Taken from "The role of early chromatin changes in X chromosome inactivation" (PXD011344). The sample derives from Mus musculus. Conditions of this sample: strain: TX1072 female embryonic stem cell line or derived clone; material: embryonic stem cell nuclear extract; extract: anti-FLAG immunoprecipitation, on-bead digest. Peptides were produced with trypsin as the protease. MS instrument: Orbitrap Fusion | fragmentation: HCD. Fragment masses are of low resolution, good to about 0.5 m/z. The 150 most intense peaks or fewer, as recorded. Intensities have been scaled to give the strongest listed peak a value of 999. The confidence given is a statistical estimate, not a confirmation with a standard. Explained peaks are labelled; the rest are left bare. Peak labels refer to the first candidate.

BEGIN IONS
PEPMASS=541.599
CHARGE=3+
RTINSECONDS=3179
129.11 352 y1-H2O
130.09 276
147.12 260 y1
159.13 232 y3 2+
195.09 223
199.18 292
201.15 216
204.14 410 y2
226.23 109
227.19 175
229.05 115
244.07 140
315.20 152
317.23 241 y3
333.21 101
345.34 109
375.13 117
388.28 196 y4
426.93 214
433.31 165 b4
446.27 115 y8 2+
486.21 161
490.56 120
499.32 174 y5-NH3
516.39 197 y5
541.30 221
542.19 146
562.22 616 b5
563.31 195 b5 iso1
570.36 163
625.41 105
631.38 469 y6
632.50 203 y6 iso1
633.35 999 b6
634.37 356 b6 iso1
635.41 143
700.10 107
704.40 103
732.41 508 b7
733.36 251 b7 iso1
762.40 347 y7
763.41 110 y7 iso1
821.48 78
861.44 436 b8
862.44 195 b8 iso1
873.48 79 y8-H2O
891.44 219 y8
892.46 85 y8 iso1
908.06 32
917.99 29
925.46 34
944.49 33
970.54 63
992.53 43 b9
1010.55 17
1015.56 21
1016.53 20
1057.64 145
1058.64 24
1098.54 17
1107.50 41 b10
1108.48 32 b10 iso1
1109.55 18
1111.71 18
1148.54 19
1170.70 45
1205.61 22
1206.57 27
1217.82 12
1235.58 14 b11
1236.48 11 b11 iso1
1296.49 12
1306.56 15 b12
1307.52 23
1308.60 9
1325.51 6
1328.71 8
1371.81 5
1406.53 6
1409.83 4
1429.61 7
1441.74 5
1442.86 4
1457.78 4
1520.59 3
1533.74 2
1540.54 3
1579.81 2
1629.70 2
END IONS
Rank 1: (-17.03)-QALHEAVEMDQAIGK - confident, 99%
Formula: C69H111N19O24S
Share of listed intensity explained: 64%
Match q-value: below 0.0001
Precursor neutral mass: 1621.775 Da
Order not shown by the fragments: Q1-H4